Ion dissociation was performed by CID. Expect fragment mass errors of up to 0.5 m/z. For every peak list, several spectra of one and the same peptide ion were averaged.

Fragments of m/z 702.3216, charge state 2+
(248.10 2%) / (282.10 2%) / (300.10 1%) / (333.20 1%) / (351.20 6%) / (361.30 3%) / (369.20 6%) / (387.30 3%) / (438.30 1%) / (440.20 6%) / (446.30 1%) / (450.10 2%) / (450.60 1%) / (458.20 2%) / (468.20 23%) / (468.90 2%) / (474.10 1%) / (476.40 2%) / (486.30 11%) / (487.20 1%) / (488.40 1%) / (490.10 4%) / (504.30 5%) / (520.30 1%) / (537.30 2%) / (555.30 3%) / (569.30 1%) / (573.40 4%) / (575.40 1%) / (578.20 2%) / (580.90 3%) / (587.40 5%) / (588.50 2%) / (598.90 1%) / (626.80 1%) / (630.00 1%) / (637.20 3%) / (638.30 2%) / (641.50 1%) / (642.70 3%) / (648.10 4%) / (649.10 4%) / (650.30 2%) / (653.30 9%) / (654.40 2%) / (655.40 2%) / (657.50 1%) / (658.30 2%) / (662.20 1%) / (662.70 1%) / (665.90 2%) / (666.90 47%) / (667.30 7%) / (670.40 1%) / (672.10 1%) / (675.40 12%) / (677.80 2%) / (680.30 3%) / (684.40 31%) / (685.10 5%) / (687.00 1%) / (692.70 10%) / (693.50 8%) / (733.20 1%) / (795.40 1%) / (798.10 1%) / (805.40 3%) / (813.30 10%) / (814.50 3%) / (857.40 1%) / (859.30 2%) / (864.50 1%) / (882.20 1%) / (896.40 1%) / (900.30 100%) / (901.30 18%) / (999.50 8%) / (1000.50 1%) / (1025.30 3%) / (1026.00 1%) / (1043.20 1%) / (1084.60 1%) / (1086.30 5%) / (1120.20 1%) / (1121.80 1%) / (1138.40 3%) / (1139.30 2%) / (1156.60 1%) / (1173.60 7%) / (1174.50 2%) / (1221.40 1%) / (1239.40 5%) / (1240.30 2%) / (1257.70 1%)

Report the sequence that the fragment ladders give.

With a charge of 2+, the precursor at m/z 702.3216 amounts to 1402.629 Da as a neutral molecule.

Starting from water plus a proton (19.018), the y series reads from the C-terminus:
y2 248.10: +229.08 = possibly D + N, or K/Q + T (order not shown)
y3 361.30: +113.20 = L/I
y4 490.10: +128.80 = E
y5 653.30: +163.20 = Y
y 813.30: +160.00 = possibly C + G (order not shown)
y 900.30: +87.00 = S
y 999.50: +99.20 = V
y 1173.60: +174.10 = possibly A + C, or S + S (order not shown)
The last y ion falls 230.04 short of MH+, which corresponds to possibly D + D, or E + T, or M + V (order not shown)

Putting the steps together: <230.04><174.10>VS<160.00>YEL<229.08>. This is not a full sequence. L is written for L/I.

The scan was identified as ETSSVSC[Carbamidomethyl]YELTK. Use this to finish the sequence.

230.04 = ET (calculated 230.090)
174.10 = SS (calculated 174.064)
160.00 = C[Carbamidomethyl] (calculated 160.031)
229.08 = TK (calculated 229.143)
Calculated mass 1402.629 Da; observed 1402.629 Da.

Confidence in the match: 99%
Annotation: y_2 = 248.10, y_3 = 361.30, b_5-H2O = 486.30, b_5-H2O M+1 = 487.20, y_4 = 490.10, b_5 = 504.30, y_10++ = 587.40, y_5 = 653.30, y_5 M+1 = 654.40, y_6 = 813.30, y_7 = 900.30, y_7 M+1 = 901.30, y_8 = 999.50, y_8 M+1 = 1000.50, b_9-H2O = 1025.30, b_10-H2O = 1138.40, b_10-H2O M+1 = 1139.30, y_10 = 1173.60, y_10 M+1 = 1174.50, b_11-H2O = 1239.40, b_11-H2O M+1 = 1240.30